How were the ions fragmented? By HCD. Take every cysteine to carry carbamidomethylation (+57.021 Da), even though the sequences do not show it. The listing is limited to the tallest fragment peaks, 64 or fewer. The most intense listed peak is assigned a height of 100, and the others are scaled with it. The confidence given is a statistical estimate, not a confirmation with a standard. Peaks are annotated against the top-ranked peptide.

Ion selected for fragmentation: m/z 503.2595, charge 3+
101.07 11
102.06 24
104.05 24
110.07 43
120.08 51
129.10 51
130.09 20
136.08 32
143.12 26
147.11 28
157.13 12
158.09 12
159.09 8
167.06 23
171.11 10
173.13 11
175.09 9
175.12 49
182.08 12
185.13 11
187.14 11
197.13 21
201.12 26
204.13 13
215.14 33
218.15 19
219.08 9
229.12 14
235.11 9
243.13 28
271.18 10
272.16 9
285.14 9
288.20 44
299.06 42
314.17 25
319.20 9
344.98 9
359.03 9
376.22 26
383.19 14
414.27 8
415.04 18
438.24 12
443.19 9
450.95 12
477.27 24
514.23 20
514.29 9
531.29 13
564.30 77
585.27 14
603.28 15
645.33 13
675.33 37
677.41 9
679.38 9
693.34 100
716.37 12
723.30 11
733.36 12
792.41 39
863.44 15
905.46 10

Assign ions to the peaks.
102.06 is imm E; 104.05 is imm M; 129.10 is y_1-H2O; 130.09 is y_1-NH3; 143.12 is int. AV-CO; 147.11 is y_1; 157.13 is int. AL-CO; 171.11 is int. AV; 185.13 is int. AL; 201.12 is y_2-NH3; 215.14 is a_2; 218.15 is y_2; 219.08 is int. SM; 229.12 is int. VE; 243.13 is b_2; 272.16 is int. ALS; 314.17 is b_3; 319.20 is y_3; 376.22 is y_4; 477.27 is y_5; 514.29 is b_5; 564.30 is y_6; 645.33 is b_6; 675.33 is y_7-H2O; 693.34 is y_7; 716.37 is b_7; 792.41 is y_8; 863.44 is y_9

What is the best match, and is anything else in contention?
LEALSMAVESTGTAK [99%]

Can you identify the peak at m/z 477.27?
That peak, m/z 477.27, is y_5: the last 5 residues (TGTAK), charge 1+.

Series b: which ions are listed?
b2, b3, b5, b6 and b7.

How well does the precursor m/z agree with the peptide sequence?
The calculated value is m/z 503.2606, and the resulting error is -2.2 ppm.